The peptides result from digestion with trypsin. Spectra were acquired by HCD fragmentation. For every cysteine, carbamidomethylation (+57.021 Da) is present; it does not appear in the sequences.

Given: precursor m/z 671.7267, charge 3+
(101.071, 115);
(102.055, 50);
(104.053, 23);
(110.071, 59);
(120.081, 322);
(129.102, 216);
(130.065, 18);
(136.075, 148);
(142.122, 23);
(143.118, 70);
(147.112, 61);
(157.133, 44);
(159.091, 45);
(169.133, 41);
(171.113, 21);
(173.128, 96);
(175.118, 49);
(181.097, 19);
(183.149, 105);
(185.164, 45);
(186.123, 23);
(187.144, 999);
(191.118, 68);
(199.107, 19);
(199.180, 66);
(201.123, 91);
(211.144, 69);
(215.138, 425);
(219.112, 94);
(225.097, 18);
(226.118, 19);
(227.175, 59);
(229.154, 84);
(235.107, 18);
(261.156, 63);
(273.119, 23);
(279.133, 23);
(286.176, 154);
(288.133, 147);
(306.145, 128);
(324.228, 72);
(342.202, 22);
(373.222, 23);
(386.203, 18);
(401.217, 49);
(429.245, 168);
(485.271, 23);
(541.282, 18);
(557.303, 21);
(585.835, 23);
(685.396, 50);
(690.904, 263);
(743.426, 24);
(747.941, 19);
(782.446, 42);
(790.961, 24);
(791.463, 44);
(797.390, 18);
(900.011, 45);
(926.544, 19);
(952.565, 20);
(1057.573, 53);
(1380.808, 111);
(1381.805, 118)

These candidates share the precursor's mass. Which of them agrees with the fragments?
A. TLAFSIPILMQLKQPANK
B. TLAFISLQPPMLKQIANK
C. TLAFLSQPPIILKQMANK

TLAFSIPILMQLKQPANK (A). Count of matched b and y ions: 14 for A, 8 for B and 8 for C.

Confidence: 99%
Labelled peaks: imm. Q (101.071); imm. M (104.053); imm. F (120.081); y1-H2O (129.102); y1 (147.112); internal SI-CO (173.128); internal IP-CO (183.149); a2 (187.144); internal AF-CO (191.118); internal IL-CO (199.180); internal SI (201.123); internal IP (211.144); b2 (215.138); internal AF (219.112); internal QP (226.118); internal IL (227.175); internal FS (235.107); y2 (261.156); b3 (286.176); internal AFS-H2O (288.133); internal AFS (306.145); internal IPI (324.228); y4 (429.245); y5 (557.303); y10²⁺ (585.835); y6 (685.396); y12²⁺ (690.904); y14-NH3²⁺ (782.446); y14²⁺ (790.961); y14²⁺ iso1 (791.463); y16²⁺ (900.011); y8 (926.544); y9 (1057.573); y12 (1380.808); y12 iso1 (1381.805)